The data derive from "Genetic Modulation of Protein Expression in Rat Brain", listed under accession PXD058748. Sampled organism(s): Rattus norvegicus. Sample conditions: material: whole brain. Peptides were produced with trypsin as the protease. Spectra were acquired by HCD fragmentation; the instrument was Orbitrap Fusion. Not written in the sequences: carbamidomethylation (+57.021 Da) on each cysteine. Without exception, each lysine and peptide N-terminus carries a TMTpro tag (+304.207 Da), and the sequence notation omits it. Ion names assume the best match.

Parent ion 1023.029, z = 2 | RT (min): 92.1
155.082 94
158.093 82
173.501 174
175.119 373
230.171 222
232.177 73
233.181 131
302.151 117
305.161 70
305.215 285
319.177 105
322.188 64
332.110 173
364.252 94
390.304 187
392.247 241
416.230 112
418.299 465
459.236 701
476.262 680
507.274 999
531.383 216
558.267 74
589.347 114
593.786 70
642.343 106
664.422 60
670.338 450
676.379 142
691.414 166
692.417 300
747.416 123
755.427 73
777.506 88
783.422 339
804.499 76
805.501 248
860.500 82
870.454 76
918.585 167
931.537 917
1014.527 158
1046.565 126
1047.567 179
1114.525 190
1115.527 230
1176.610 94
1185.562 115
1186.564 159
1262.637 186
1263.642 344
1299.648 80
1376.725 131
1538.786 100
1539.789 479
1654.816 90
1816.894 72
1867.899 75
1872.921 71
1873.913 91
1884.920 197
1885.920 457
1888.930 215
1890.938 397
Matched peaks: int. PG (155.082); y(1)-NH3 (158.093); y(1) (175.119); int. PGF (302.151); y(2)-NH3 (305.161); tag ion (305.215); y(2) (322.188); int. SED (332.110); a(1) (364.252); b(1) (392.247); y(4)-NH3 (459.236); y(4) (476.262); b(2) (507.274); y(5) (589.347); a(3) (642.343); b(3) (670.338); y(6) (676.379); y(7) (747.416); a(4) (755.427); b(4) (783.422); y(8) (860.500); b(5) (870.454); y(9) (931.537); parent-NH3^2 (1014.527); y(10) (1046.565); b(7) (1114.525); b(7) isotope (1115.527); b(8) (1185.562); b(8) isotope (1186.564); y(12) (1262.637); y(14) (1538.786)
Top hit: SDYISEDALASLPGFR (confidence 99%)
Modifications: only the fixed ones; Formula: C85[13C]7H142N20[15N]2O30; Calculated mass: 2044.0438 Da; Intensity explained: 56%; Measured neutral mass: 2044.043 Da; Stretches of unproven order: P13-G14